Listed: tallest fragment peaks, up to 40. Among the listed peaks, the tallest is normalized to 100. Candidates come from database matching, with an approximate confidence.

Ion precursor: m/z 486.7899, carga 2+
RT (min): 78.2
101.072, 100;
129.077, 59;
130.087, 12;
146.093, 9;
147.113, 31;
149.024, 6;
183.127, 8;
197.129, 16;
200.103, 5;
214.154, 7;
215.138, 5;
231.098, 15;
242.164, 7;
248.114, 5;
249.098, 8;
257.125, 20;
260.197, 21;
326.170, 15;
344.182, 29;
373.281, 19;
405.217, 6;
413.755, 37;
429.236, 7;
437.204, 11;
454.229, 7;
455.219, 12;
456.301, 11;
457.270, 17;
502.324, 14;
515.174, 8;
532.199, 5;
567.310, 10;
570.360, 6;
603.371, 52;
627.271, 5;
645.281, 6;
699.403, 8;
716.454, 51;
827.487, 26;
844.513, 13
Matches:
  GAQLTELLK, confident, 99%
Chemical formula: C43H77N11O14
Share of listed intensity explained: 69%
Backbone bonds with an ion: 7 of 8
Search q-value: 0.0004
Stretches of unproven order: G1-A2
What each peak is: {"y1+": 147.113, "y2+": 260.197, "y3+": 373.281, "y4+": 502.324, "y5+": 603.371, "y6+": 716.454, "y7+": 844.513, "b3+": 257.125, "y1-NH3+": 130.087, "y7-NH3+": 827.487, "y7-H2O++": 413.755, "b5-NH3+": 454.229, "a2+": 101.072, "internal LT-H2O": 197.129, "internal AQ": 200.103, "internal LT": 215.138, "internal TE": 231.098, "internal LTE-H2O": 326.170, "internal LTE": 344.182}
Likely also present: QHYCIIENPIVK, charge 3, m/z 486.26; its peaks: b4+ 532.199, y5+ 570.360, b5+ 645.281, y6+ 699.403

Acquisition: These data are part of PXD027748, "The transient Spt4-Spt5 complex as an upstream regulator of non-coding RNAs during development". Organism: Paramecium tetraurelia. Sample conditions: material: whole-cell extract; time: beginning of sexual cycle (meiosis); medium: WGP medium, then starved; extract: anti-FLAG immunoprecipitate. Digestion of the proteins employed trypsin. Acquired on Q Exactive.